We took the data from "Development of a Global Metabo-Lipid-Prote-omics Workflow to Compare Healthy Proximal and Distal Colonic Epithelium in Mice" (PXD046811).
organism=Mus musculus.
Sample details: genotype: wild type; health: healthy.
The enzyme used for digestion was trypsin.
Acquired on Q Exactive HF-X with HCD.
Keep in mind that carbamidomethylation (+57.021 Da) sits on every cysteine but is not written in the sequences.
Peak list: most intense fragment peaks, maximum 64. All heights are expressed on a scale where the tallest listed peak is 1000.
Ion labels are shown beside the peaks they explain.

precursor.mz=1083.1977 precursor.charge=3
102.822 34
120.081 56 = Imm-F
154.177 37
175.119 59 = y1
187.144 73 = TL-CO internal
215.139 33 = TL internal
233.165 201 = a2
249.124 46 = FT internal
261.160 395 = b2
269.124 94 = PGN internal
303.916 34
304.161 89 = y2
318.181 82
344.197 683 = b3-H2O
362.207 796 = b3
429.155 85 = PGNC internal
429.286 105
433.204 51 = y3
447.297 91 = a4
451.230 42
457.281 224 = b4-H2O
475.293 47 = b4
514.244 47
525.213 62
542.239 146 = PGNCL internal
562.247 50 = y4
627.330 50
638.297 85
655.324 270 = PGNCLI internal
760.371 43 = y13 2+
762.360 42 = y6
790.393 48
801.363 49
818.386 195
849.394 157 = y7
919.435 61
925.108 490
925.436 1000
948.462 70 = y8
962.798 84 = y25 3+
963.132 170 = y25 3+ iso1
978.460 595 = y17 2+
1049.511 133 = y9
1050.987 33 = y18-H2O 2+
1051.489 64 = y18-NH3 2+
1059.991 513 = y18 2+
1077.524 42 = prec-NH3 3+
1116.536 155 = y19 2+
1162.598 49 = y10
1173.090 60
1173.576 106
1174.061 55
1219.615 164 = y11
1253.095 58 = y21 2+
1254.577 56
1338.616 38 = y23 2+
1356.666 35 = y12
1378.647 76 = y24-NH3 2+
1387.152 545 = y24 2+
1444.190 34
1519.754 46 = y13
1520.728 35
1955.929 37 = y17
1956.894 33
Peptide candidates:
1. IFTLPGNCLIYP[Oxidation]AHDYHGLTVSTVEEER (0.75)